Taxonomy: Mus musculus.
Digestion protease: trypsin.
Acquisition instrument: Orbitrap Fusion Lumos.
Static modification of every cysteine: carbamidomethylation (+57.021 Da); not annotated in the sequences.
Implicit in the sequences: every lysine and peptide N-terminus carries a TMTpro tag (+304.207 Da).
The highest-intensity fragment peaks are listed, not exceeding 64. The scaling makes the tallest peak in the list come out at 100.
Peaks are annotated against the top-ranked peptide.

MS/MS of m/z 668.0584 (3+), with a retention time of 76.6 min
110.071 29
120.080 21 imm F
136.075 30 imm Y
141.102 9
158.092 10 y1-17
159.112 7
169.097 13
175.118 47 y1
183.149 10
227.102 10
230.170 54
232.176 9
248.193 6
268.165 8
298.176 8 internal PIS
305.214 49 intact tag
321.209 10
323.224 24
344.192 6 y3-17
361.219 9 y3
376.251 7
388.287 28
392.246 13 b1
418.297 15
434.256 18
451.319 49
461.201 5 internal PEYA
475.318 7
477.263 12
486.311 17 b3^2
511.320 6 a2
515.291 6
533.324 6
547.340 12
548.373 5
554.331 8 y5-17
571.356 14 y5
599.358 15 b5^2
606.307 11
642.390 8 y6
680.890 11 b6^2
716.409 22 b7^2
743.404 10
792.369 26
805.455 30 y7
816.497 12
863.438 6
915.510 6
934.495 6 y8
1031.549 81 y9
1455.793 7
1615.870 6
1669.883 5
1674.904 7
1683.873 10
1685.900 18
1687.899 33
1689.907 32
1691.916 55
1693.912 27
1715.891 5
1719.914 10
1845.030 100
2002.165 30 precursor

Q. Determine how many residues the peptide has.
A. The peptide is 12 residues long.

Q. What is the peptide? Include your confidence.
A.
- SFKPEYAPISVR	99%

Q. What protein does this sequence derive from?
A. EPM2A-interacting protein 1 (Epm2aip1, Q8VEH5), residues 494 to 505.

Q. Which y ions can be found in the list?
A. y1, y3, y5, y6, y7, y8 and y9.

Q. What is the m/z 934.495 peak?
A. Ion y8 is the peak at m/z 934.495: the last 8 residues (EYAPISVR), charge 1+.